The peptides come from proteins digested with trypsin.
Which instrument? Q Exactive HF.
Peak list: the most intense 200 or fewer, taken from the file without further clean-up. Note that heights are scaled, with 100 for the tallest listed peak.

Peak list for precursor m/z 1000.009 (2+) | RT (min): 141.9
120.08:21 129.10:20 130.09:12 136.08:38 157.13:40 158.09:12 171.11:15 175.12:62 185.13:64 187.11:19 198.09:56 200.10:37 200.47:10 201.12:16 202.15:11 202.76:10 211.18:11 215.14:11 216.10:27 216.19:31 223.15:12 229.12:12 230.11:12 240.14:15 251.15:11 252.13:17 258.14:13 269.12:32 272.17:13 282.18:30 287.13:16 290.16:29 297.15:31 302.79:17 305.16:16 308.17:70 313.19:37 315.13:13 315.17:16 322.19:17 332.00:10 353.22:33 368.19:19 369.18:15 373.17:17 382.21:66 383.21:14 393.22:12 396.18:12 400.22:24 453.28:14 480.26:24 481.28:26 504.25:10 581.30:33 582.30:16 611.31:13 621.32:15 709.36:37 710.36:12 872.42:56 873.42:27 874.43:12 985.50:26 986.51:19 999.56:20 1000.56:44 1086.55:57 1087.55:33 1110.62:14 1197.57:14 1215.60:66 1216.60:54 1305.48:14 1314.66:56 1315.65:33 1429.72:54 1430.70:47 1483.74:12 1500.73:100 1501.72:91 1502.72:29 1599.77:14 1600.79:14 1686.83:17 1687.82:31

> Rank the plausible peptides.
LAQSVADVETLYQTSAFR
P(correct): 0.99

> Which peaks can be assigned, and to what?
- 120.08: Imm-F
- 136.08: Imm-Y
- 157.13: a2
- 158.09: y1-NH3
- 171.11: internal VA
- 175.12: y1
- 185.13: b2
- 187.11: internal SV
- 198.09: internal QS-H2O
- 200.10: internal AQ
- 201.12: internal VE-CO
- 215.14: internal TL
- 216.10: internal QS
- 229.12: internal VE
- 230.11: internal QT
- 240.14: internal SVA-H2O
- 258.14: internal SVA
- 269.12: internal AQS-H2O
- 287.13: internal AQS
- 297.15: internal QSV-H2O
- 305.16: y2-NH3
- 313.19: b3
- 315.17: internal QSV
- 322.19: y2
- 373.17: internal SVAD
- 382.21: b4-H2O
- 383.21: b4-H2O+i
- 393.22: y3
- 400.22: b4
- 480.26: y4
- 481.28: b5-H2O
- 581.30: y5
- 709.36: y6
- 710.36: y6+i
- 872.42: y7
- 985.50: y8
- 1086.55: y9
- 1087.55: y9+i
- 1197.57: y10-H2O
- 1215.60: y10
- 1216.60: y10+i
- 1314.66: y11
- 1500.73: y13
- 1501.72: y13+i
- 1502.72: y13+2i
- 1686.83: y15

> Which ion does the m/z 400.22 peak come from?
Peak m/z 400.22 -> b4: the first 4 residues (LAQS), charge 1+.

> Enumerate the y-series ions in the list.
y1, y2, y3, y4, y5, y6, y7, y8, y9, y10, y11, y13 and y15.

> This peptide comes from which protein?
CDP-diacylglycerol--serine O-phosphatidyltransferase (pssA, B4EUX8, Proteus mirabilis), residues 21 to 38.